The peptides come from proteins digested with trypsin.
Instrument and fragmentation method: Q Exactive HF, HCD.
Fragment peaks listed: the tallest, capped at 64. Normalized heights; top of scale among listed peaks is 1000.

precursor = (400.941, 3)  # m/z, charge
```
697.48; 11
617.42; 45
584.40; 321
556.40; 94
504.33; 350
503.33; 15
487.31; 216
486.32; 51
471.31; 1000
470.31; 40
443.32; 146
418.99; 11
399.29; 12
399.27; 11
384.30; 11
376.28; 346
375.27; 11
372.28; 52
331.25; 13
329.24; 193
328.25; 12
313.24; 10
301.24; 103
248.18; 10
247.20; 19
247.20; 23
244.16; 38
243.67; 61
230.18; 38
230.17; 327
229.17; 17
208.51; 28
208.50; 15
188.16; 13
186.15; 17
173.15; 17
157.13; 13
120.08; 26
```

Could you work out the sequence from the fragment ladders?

The precursor m/z of 400.941 at charge 3+ translates to a neutral mass of 1199.801 Da.

y series, C-terminal end first, starting from the mass of water plus a proton (19.018):
y1 376.28: +357.26 = K(+229.16)
y2 504.33: +128.05 = Q
y3 617.42: +113.09 = L/I
Remaining mass between the last y ion and MH+: 583.39 = a stretch that the mass alone does not identify

From the N-terminus, the b series, with one proton (1.007) as its origin:
b1 329.24: +328.23 = V with the terminal +229.16
b3 471.31: +142.07 = possibly A + A
b4 584.40: +113.09 = L/I
b5 697.48: +113.08 = L/I
Difference between MH+ less water and the last b ion: 485.32 = tentatively K(+229.16) + Q, order unknown

What the steps support is [TMT6plex]-V{142.07}LLQK[TMT6plex]; they leave the rest open. Leu and Ile weigh the same, so both are written L.

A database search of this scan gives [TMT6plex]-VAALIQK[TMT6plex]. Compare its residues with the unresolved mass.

- AA: calculated 142.074, observed 142.07
Peptide mass: 1199.801 Da (calculated).

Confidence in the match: 0.90
Peak assignments:
471.31	b3
504.33	y2
376.28	y1
230.17	tag ion
584.40	b4
487.31	y2-NH3
329.24	b1
443.32	a3
301.24	a1
556.40	a4
372.28	a2
486.32	y2-H2O
617.42	y3
244.16	y2-NH3++
697.48	b5